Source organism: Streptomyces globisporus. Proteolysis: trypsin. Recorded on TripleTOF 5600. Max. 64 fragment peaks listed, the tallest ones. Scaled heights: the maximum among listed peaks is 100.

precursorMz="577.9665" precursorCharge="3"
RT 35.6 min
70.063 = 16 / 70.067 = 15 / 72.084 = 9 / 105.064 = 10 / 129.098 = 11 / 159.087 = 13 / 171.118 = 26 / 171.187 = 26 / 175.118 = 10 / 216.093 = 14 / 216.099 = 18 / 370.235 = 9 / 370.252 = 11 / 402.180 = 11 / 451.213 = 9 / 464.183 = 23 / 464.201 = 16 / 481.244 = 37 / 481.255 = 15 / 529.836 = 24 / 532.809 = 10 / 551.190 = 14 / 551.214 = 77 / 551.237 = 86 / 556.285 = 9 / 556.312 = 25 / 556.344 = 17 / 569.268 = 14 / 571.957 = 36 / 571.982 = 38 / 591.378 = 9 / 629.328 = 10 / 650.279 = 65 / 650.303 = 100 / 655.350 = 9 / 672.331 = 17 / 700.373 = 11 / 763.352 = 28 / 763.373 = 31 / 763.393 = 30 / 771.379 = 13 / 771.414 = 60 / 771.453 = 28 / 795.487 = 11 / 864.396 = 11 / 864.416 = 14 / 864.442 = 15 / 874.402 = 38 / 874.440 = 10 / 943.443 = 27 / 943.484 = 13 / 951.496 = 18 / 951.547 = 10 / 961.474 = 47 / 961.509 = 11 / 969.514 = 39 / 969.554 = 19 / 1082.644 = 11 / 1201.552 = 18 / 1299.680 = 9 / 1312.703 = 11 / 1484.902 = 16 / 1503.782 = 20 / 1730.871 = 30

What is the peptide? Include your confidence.
SQWKAAVPTLVSC[+57.0215]ER - 0.99

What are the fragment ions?
175.12 = y1+, 464.20 = y3+, 551.21 = y4+, 650.30 = y5+, 763.37 = y6+, 864.42 = y7+, 961.47 = y8+, 481.24 = y8++, 216.10 = b2+, 402.18 = b3+, 771.41 = b7+, 969.51 = b9+, 943.48 = y8-H2O+, 1312.70 = y12-H2O+, 951.50 = b9-H2O+, 571.96 = parent-H2O+++, 70.07 = immonium P

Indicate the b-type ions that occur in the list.
b2, b3, b7 and b9.

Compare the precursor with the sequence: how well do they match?
The computed m/z is 577.9664; the error is therefore +0.2 ppm.

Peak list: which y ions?
y1, y3, y4, y5, y6, y7 and y8.

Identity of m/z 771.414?
For m/z 771.414, the assignment is b7+: the first 7 residues (SQWKAAV), charge 1+.